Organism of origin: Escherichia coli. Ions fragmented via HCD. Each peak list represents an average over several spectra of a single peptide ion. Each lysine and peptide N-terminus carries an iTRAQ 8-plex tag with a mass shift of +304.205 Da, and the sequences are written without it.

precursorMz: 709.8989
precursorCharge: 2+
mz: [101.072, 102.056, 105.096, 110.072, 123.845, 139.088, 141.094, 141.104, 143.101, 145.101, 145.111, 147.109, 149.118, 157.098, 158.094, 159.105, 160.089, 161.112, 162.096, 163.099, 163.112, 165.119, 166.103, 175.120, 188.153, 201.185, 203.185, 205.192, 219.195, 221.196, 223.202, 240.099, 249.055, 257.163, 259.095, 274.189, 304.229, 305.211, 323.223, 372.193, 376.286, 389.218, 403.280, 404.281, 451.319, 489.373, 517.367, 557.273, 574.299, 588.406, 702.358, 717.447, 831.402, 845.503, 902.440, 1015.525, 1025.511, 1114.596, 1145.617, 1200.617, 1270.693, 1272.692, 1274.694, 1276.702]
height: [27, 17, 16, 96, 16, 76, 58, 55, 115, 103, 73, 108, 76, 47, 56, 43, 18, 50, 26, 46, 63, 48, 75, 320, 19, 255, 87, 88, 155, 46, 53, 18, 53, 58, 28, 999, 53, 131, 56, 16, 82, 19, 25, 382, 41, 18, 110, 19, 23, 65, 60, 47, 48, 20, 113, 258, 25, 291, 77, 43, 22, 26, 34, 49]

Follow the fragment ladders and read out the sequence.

From precursor m/z 709.8989 and charge 2+, the neutral mass comes to 1417.783 Da.

y series | from C-terminus | start H2O + H+ (19.018):
y1 175.120: +156.102 = R
y2 274.189: +99.069 = V
y3 389.218: +115.029 = D
y5 574.299: +185.081 = perhaps A + N, or G + Q (order unknown)
y6 702.358: +128.059 = Q
y7 831.402: +129.044 = E
y8 902.440: +71.038 = A
y9 1015.525: +113.085 = L/I
Step from the final y ion to the whole peptide (MH+): 403.27 = V with the terminal +304.21

From the N-terminus, the b series, with one proton (1.007) as its origin:
b1 404.281: +403.274 = V with the terminal +304.21
b2 517.367: +113.086 = L/I
b3 588.406: +71.039 = A
b4 717.447: +129.041 = E
b5 845.503: +128.056 = Q
b 1145.617: +300.114 = perhaps H + Y, or N + W (order unknown)
From the last b ion to the whole peptide (MH+, less water): 255.16 = perhaps R + V (order unknown)

That gives VLAEQ[gap 185.081]DVR; these steps do not settle the rest. L = Leu or Ile.

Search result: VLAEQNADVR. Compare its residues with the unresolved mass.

185.081 = NA (calculated 185.080)
Its calculated mass is 1417.783 Da, and the precursor gives 1417.783.

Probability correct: 99%
Peaks accounted for: {"101.072": "imm(Q)", "102.056": "imm(E)", "158.094": "y1-NH3", "175.120": "y1", "257.163": "y2-NH3", "274.189": "y2", "305.211": "tag ion", "372.193": "y3-NH3", "376.286": "a1", "389.218": "y3", "404.281": "b1", "489.373": "a2", "517.367": "b2", "557.273": "y5-NH3", "574.299": "y5", "588.406": "b3", "702.358": "y6", "717.447": "b4", "831.402": "y7", "845.503": "b5", "902.440": "y8", "1015.525": "y9", "1145.617": "b8"}